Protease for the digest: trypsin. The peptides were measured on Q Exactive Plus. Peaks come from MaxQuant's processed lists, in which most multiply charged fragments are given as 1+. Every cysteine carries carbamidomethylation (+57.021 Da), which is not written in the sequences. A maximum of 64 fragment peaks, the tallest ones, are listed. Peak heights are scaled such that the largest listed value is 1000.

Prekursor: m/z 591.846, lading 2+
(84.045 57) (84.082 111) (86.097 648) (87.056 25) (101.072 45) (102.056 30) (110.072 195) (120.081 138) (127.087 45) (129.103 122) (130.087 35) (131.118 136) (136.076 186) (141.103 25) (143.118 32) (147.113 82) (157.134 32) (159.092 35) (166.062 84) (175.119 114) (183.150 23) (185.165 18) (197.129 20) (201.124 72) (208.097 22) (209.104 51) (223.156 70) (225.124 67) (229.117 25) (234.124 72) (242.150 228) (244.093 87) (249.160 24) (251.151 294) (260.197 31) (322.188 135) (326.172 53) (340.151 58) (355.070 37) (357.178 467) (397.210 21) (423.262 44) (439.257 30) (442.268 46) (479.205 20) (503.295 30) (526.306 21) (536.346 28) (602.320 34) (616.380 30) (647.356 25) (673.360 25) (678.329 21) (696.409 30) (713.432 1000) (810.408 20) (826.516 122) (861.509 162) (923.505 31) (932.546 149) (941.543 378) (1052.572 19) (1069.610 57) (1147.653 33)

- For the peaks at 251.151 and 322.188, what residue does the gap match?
  The distance between the peaks is 71.037, which fits the residue mass of alanine (A), 71.037.

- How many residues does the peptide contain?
  Residue count: 10.

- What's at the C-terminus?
  Lysine [K].

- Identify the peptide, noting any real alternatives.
    LHAPLDIYLK (fairly confident)

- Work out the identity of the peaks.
  86.097 [L/I immonium], 251.151 [b2], 110.072 [H immonium], 136.076 [Y immonium], 861.509 [y7], 932.546 [y8], 322.188 [b3], 129.103 [y1-H2O], 84.082 [K-NH3 immonium], 147.113 [y1], 223.156 [a2], 1069.610 [y9], 326.172 [int. PLD], 423.262 [y3], 130.087 [y1-NH3], 602.320 [int. PLDIY], 260.197 [y2], 923.505 [b8], 439.257 [int. PLDI], 536.346 [y4], 647.356 [b6], 397.210 [int. APLD], 526.306 [y9-H2O^2], 1052.572 [y9-NH3]
Looks chimeric with: LQDIPLSQIR/2 at m/z 591.85, with 175.119 [y1], 242.150 [b2], 357.178 [b3], 503.295 [y4], 616.380 [y5], 713.432 [y6], 826.516 [y7], 941.543 [y8]